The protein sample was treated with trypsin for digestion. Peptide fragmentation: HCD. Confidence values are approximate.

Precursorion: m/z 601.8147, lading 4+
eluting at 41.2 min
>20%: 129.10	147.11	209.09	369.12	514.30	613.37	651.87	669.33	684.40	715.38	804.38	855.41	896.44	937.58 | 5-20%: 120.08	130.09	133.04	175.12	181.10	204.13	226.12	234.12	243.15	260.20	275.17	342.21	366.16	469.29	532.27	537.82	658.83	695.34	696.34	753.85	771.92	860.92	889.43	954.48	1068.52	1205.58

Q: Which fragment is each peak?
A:
m/z 147.11: y1 +K
m/z 204.13: y2 +G
m/z 275.17: y3 +A
m/z 532.27: y5 +QE
m/z 669.33: y6 +H
m/z 855.41: y7 +W
m/z 954.48: y8 +V
m/z 1068.52: y9 +N
m/z 1205.58: y10 +H
m/z 696.34: y12^2 +SV
m/z 753.85: y13^2 +D
m/z 804.38: y14^2 +T
m/z 860.92: y15^2 +L
m/z 896.44: y16^2 +A
m/z 243.15: b2 +NK
m/z 342.21: b3 +V
m/z 514.30: b5 +TA
m/z 613.37: b6 +V
m/z 684.40: b7 +A
m/z 129.10: y1-H2O
m/z 130.09: y1-NH3
m/z 226.12: b2-NH3

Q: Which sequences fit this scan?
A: NKVTAVALTDSVHNVWHQEAGK
Confidence in the match: firm

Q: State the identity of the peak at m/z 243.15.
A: m/z 243.15 corresponds to b2, i.e. the first 2 residues (NK), charge 1+.

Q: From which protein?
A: Cotranscriptional regulator ARB2A (ARB2A, Q8WUF8), residues 312 to 333.

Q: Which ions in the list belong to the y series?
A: y1, y2, y3, y5, y6, y7, y8, y9, y10, y12, y13, y14, y15 and y16.

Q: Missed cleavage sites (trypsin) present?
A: Missed sites: 1, after K2.